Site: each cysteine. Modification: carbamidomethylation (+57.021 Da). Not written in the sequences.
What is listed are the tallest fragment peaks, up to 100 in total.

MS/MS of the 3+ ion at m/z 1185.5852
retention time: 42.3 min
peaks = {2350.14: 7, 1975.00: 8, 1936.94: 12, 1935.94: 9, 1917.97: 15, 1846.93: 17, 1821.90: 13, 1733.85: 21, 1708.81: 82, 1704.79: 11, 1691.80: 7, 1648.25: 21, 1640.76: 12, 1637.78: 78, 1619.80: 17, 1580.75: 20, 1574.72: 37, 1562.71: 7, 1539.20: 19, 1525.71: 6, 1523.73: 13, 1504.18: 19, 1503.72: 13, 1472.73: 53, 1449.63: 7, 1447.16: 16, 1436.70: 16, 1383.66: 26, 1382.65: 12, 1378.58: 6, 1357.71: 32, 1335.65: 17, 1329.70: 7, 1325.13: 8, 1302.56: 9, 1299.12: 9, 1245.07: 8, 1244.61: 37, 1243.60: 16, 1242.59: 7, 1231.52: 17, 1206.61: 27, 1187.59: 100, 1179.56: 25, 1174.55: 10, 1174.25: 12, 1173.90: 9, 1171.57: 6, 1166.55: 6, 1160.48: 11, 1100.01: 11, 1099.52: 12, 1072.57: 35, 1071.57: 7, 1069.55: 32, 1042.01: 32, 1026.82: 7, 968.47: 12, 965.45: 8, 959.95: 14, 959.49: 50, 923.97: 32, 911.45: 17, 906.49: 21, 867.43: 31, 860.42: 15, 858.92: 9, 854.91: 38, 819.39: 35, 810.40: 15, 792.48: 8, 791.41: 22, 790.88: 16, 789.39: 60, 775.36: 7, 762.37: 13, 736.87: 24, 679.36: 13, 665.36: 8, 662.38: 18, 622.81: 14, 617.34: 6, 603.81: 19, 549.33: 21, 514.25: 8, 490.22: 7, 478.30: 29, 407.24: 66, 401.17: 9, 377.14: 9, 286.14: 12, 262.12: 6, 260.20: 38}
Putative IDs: {"YSRPLGDAVLDGIDFNIAGGSTEHYDELAAFLK": 0.99}
PTMs: none; Theoretical neutral mass: 3553.7365 Da; Precursor error: -0.8 ppm; Intensity explained: 72%; Bonds covered: 25 of 32; Stretches of unproven order: Y1-L5, G6-D7, D11-G12, L32-K33
Interpreted peaks: 1708.81 y_16; 1637.78 y_15; 789.39 b_7; 1472.73 b_14; 959.49 b_9; 854.91 y_16^2; 260.20 y_2; 1574.72 b_30^2; 1244.61 b_12; 819.39 y_15^2; 1072.57 b_10; 1042.01 y_19^2; 1069.55 y_9; 923.97 b_17^2; 1357.71 b_13; 867.43 b_16^2; 478.30 y_4; 1206.61 y_10; 1383.66 y_26^2; 736.87 b_14^2; 906.49 y_8; 1733.85 b_16; 549.33 y_5; 1580.75 y_14; 603.81 y_10^2; 1619.80 b_15; 911.45 y_17^2; 1846.93 b_17; 1335.65 y_11; 790.88 y_14^2; 1243.60 b_24^2; 1436.70 y_12; 1447.16 b_27^2; 1917.97 b_18; 860.42 b_8; 810.40 b_15^2; 959.95 y_18-NH3^2; 622.81 b_12^2; 1503.72 b_28^2; 1523.73 y_13; 679.36 b_13^2; 1821.90 y_17; 762.37 y_13^2; 1382.65 b_26^2; 1099.52 y_20^2; 968.47 y_18^2; 286.14 int LGD; 1936.94 y_18 isotope; 377.14 int DFN; 858.92 b_16-NH3^2; 401.17 int DGID; 1935.94 y_18; 1325.13 b_25^2; 1975.00 b_19; 2350.14 y_22-H2O; 1691.80 y_16-NH3; 617.34 b_5; 1166.55 b_23-NH3^2

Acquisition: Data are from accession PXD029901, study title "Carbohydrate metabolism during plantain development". Organism of origin: Musa AAB Group. Recorded for this sample: material: fruit pulp; extract: phenol extraction, ammonium acetate precipitation, tryptic digest. Proteins were proteolysed with trypsin. MS/MS acquired on Q Exactive.